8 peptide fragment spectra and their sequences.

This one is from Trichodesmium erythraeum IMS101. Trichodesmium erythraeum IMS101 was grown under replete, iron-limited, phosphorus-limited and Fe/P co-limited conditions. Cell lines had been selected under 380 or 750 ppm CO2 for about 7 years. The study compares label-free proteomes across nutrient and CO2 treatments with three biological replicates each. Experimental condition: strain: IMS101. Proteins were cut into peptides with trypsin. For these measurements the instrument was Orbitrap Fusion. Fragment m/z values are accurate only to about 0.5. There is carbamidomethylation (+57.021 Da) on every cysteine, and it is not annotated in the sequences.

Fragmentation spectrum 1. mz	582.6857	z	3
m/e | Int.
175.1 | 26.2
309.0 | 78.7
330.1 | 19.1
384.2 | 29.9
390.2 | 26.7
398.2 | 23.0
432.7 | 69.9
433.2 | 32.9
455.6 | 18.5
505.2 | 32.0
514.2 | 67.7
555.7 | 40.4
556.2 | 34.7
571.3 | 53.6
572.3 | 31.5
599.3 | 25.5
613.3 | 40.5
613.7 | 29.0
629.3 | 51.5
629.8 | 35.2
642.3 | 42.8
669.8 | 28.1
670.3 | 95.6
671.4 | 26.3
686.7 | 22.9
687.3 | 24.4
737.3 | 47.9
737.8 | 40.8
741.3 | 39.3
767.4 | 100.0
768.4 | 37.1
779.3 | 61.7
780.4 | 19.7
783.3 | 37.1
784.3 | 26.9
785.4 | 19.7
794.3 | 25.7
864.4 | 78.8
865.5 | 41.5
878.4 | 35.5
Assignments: {"y1": 175.1, "y7++": 384.2, "b3": 398.2, "y8++": 432.7, "y5": 599.3, "b5": 613.3, "y6": 670.3, "y6 isotope": 671.4, "b14++": 737.3, "y7": 767.4, "y7 isotope": 768.4, "b7": 783.3, "y8": 864.4, "y8 isotope": 865.5}
Likeliest peptide: FIHSQGIVPPAVLLVR (0.99)

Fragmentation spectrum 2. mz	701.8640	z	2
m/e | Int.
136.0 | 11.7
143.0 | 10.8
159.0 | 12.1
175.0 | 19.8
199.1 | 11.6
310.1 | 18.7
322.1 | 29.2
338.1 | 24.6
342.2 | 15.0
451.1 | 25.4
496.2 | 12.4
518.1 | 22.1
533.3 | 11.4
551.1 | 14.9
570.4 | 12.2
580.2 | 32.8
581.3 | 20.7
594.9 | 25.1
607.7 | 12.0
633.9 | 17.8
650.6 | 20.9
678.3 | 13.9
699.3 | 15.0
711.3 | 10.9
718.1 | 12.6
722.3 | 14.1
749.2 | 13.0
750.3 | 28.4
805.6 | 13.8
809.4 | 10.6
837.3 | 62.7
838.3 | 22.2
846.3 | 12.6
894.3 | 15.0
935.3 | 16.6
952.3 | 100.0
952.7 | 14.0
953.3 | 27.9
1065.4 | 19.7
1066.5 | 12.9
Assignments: {"y1": 175.0, "a3": 310.1, "y2": 322.1, "b3": 338.1, "y3 or b4": 451.1, "y9++": 533.3, "y4": 580.2, "y6": 750.3, "y7": 837.3, "y7 isotope": 838.3, "y8-NH3 or b9-NH3": 935.3, "y8": 952.3, "y9": 1065.4, "y9 isotope": 1066.5}
Likeliest peptide: (pyro)-QLIIDSGIEEFR (0.99)

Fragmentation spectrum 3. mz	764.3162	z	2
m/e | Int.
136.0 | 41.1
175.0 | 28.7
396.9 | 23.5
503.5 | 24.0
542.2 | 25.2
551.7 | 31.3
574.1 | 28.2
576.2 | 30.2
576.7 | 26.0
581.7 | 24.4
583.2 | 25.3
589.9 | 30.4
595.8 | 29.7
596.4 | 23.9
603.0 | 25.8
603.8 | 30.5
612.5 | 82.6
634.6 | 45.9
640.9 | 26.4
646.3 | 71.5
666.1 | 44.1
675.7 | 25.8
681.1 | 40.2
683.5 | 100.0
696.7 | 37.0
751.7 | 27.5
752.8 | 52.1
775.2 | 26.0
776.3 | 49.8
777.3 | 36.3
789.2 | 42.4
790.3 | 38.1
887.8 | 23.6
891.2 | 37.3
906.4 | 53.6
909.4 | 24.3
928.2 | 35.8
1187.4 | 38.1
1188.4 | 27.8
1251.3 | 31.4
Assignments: {"Imm-Y": 136.0, "y1": 175.0, "y5": 776.3, "y6": 891.2, "y10": 1251.3}
Likeliest peptide: IYGGM(ox)VDYCYDR (0.90)

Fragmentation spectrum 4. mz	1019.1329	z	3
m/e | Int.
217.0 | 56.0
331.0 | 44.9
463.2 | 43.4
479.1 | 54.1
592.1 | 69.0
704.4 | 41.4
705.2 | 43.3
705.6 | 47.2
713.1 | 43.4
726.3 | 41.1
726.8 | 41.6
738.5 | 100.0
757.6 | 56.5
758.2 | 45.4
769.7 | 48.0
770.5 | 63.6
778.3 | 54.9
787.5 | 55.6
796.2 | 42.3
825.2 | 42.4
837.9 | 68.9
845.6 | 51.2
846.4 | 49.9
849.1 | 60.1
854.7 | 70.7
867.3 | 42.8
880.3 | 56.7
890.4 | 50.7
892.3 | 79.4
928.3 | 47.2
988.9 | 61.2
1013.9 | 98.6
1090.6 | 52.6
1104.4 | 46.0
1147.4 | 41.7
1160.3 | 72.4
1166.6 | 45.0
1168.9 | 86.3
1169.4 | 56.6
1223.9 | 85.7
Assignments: {"b2": 217.0, "y4": 463.2, "b4": 479.1, "y12++": 704.4, "y7": 778.3, "y15++": 854.7, "y8": 892.3, "y19++": 1104.4, "y20++": 1168.9}
Likeliest peptide: SEFDIQKEEEIGNEEEEKNSEVTSQK (0.90)

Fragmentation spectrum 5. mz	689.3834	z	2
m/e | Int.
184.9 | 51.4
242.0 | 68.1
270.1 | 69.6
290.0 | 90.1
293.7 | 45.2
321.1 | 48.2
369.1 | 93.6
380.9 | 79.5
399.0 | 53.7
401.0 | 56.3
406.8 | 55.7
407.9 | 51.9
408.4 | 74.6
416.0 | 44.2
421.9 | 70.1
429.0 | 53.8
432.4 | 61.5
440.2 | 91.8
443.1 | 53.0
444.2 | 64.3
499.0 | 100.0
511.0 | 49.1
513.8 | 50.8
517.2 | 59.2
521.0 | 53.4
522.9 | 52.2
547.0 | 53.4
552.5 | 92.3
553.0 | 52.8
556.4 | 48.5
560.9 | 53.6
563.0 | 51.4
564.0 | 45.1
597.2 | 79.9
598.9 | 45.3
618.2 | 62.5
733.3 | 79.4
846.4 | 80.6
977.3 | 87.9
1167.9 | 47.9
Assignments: {"b4": 401.0, "y5": 547.0, "y7": 733.3, "y8": 846.4, "y9": 977.3}
Likeliest peptide: SSLLMLVSAMIGR (0.90)

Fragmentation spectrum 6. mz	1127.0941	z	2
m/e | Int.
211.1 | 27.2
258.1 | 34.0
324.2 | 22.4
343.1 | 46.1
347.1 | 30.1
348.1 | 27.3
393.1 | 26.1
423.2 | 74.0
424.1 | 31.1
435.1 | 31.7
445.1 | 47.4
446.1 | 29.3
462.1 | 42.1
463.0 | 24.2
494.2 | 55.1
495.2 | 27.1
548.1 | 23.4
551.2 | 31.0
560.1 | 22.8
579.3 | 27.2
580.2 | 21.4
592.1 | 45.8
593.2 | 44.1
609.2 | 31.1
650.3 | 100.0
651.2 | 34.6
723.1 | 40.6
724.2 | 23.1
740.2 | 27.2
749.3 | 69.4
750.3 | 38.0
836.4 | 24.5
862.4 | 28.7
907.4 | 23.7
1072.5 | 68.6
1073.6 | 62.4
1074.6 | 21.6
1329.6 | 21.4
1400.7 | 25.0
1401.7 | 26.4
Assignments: {"b2-H2O": 211.1, "b3": 343.1, "y3": 423.2, "y4": 494.2, "y5 or b5": 593.2, "y6": 650.3, "y6 isotope": 651.2, "b6": 740.2, "y7": 749.3, "y7 isotope": 750.3, "b7-NH3": 836.4, "y8": 862.4, "b8-NH3": 907.4, "y10": 1072.5, "y12": 1329.6, "y13": 1400.7, "y13 isotope": 1401.7}
Likeliest peptide: IDNYSFIAEQPLIVGVAFEK (0.99)

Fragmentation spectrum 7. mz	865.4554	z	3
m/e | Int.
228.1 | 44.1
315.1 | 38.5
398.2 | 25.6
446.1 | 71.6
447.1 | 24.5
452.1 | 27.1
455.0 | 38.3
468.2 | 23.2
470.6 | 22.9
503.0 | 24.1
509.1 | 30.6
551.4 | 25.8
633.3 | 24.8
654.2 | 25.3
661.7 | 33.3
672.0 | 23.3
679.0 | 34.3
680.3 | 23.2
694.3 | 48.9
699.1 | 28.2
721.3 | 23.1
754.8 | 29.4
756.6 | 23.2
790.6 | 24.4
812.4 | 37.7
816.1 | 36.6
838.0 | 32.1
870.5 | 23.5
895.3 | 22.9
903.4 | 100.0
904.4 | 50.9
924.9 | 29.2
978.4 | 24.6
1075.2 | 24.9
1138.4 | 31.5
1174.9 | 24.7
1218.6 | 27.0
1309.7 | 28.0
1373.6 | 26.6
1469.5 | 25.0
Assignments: {"b2": 228.1, "b4": 398.2, "y7++": 452.1, "y8++ or b5-H2O": 509.1, "b7-NH3": 694.3, "b17++": 895.3, "y7": 903.4, "y7 isotope": 904.4, "y17++": 978.4}
Likeliest peptide: NLAVEIANVGGTFYELPELEFIR (0.90)

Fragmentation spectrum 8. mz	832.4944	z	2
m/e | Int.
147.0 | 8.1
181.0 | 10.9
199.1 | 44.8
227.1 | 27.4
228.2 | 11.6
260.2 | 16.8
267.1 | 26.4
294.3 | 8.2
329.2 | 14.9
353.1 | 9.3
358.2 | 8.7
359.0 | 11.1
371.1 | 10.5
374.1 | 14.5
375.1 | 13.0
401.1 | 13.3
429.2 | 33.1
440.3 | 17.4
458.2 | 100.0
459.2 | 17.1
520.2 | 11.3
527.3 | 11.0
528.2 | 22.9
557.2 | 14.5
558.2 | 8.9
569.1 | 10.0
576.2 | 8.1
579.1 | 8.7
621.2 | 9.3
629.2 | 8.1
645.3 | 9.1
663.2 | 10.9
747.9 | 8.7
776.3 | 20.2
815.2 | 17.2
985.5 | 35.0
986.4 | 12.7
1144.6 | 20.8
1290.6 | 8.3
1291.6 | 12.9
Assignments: {"y1": 147.0, "a2": 199.1, "b2": 227.1, "y2": 260.2, "b3": 374.1, "y4-H2O": 440.3, "y4": 458.2, "y4 isotope": 459.2, "y5": 557.2, "b7": 776.3, "y9": 985.5, "y9 isotope": 986.4, "y12": 1290.6}
Likeliest peptide: IIFFGTPLFAVPTLK (0.99)